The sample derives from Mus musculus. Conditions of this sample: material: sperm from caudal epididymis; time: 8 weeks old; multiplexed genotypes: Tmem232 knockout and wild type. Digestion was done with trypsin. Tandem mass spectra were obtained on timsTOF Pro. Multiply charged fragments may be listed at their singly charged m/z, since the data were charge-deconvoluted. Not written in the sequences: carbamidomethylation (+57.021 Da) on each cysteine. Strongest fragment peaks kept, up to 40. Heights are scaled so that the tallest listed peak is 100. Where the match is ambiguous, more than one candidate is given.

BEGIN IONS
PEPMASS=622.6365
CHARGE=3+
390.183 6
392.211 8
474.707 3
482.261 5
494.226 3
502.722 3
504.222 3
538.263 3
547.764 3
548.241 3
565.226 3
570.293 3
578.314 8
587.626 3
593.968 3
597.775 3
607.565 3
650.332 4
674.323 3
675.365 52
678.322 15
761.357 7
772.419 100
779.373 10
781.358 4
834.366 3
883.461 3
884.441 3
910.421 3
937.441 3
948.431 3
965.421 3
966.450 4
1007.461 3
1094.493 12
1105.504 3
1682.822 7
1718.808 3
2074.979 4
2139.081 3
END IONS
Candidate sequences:
1) SPDGAHLTWEPPSVTSGK (prob. 0.90)
PTMs: none
Elemental formula: C82H124N22O28
Error: -4.2 ppm
Matched intensity: 72%
Backbone bonds with an ion: 7 of 17
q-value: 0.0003
Organism: Mus musculus
Precursor neutral mass: 1864.888 Da
Residues the ladder does not order: S1-H6, W9-E10, S13-V14, T15-K18
Peak annotations: 390.183 b8++, 392.211 y4, 482.261 int PPSVT, 565.226 b6, 578.314 y6, 675.365 y7, 678.322 b7, 761.357 b8-H2O, 772.419 y8, 779.373 b8, 883.461 y9-H2O, 884.441 y9-NH3, 1094.493 b10